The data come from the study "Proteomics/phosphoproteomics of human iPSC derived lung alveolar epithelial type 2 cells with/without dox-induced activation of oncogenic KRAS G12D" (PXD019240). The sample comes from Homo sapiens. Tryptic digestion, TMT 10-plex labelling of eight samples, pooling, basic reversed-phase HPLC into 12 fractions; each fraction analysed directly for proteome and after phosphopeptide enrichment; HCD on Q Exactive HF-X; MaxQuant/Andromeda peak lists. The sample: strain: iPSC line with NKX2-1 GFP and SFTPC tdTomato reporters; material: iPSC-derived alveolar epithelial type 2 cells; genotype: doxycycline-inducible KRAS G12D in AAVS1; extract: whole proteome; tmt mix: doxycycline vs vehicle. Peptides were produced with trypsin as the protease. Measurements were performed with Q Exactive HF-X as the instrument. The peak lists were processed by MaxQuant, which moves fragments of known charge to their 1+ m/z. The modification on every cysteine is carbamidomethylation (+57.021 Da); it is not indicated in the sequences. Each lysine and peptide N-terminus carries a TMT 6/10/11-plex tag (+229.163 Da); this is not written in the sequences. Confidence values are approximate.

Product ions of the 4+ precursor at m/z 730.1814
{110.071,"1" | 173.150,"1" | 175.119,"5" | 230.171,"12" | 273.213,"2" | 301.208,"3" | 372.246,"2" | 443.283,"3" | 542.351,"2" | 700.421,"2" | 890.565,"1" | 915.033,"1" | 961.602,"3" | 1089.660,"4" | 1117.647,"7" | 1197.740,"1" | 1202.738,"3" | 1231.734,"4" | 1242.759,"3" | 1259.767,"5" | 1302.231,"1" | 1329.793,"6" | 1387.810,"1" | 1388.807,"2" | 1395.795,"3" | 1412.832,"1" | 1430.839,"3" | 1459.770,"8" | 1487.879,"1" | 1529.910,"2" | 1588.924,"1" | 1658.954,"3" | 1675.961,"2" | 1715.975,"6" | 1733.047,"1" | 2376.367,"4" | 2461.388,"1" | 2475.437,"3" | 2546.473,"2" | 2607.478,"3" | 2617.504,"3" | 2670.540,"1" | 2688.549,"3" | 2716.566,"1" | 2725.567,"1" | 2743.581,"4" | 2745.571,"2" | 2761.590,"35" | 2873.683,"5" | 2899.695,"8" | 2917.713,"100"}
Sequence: AAAVGTANKSTVEGIQASVKTAR
Reliability: confident
Alternatives: none in contention
Mods: only the fixed ones; Monoisotopic mass: 2916.6965 Da; Error: -0.0 ppm; Matched intensity: 69%; Bonds covered: 15 of 22; Residues whose order the peaks leave open: G5-T6, A7-K9, S18-A22
Marked peaks: [(2917.713, "p"), (230.171, "tag ion"), (1329.793, "b10"), (1715.975, "b14"), (175.119, "y1"), (1259.767, "y10"), (2743.581, "b22"), (2376.367, "y19"), (1089.660, "y8"), (2617.504, "y22"), (443.283, "b3"), (1430.839, "b11"), (1658.954, "b13"), (301.208, "b1"), (1242.759, "b9"), (1202.738, "y9"), (2475.437, "y20"), (961.602, "y7"), (542.351, "b4"), (372.246, "b2"), (2546.473, "y21"), (273.213, "a1"), (700.421, "b6"), (1675.961, "y14"), (1529.910, "b12"), (1388.807, "y11"), (890.565, "y6"), (2725.567, "b22-18"), (1588.924, "y13"), (1412.832, "b11-18"), (1487.879, "y12"), (915.033, "b15^2")]